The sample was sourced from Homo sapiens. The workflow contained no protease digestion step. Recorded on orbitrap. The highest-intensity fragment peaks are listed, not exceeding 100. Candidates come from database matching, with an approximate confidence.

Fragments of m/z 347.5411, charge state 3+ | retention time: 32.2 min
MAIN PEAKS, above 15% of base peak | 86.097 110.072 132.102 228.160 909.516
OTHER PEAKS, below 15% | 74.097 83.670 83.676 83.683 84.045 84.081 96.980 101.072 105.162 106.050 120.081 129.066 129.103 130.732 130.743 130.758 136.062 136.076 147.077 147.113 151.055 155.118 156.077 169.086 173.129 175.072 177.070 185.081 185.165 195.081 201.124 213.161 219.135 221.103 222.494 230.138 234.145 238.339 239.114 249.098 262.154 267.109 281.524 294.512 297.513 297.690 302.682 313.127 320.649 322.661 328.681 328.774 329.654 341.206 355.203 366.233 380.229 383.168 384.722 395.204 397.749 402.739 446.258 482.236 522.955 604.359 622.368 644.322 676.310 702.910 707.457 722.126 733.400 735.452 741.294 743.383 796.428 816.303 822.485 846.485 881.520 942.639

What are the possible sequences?
HEKKVISSL 99%

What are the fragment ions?
mz,ion
86.10,imm(L/I)
132.10,y1
110.07,imm(H)
909.52,b8
822.49,b7
881.52,a8
267.11,b2
735.45,b6
707.46,a6
84.08,imm(K-NH3)
249.10,b2-H2O
201.12,y2-H2O
185.17,internal VI-CO
302.68,b5-H2O²⁺
604.36,b5-H2O
395.20,b3
84.05,imm(E-H2O)
219.14,y2
239.11,a2
622.37,b5
147.08,internal SS-CO
446.26,b8-H2O²⁺
262.15,b4²⁺
175.07,internal SS
402.74,b7-H2O²⁺
213.16,internal VI

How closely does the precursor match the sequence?
Calculated m/z 347.5415 implies an error of -1.1 ppm.

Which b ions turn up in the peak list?
b2, b3, b4, b5, b6, b7 and b8.

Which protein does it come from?
High affinity immunoglobulin gamma Fc receptor I (FCGR1A, P12314), residues 333 to 341; the same sequence is also encoded elsewhere (other genes: 1).

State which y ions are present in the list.
y1 and y2.